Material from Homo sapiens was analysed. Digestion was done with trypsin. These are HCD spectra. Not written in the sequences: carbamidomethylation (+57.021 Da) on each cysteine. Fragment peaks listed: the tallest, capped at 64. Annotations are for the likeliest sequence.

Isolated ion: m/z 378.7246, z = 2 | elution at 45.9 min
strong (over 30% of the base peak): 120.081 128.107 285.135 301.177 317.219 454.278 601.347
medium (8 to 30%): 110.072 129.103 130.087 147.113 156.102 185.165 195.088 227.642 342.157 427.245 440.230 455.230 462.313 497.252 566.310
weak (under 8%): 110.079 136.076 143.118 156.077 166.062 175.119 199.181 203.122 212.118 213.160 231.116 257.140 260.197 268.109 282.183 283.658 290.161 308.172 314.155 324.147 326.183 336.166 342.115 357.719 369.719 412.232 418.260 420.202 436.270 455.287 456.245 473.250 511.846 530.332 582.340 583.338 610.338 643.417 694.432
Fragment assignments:
- 147.113: y1
- 260.197: y2
- 317.219: y3
- 454.278: y4
- 227.642: y4(2+)
- 601.347: y5
- 301.177: y5(2+)
- 156.102: b1
- 440.230: b3
- 497.252: b4
- 610.338: b5
- 129.103: y1-H2O
- 130.087: y1-NH3
- 436.270: y4-H2O
- 128.107: a1
- 412.232: a3
- 582.340: a5
- 369.719: p-H2O(2+)
- 195.088: HG internal
- 257.140: FH-CO internal
- 285.135: FH internal
- 308.172: HGL internal
- 342.157: FHG internal
- 110.072: Imm-H
- 120.081: Imm-F
Ranked matches:
  (ac)-IFHGLK (prob. 98%)
PTMs: acetylation on the N-terminus
Chemical formula: C37H57N9O8
Calculated mass: 755.4330 Da
Share of listed intensity explained: 80%
Source protein: Plastin-2 (LCP1, P13796)
Position in protein: 77-82
Precursor neutral mass: 755.435 Da
Stretches of unproven order: none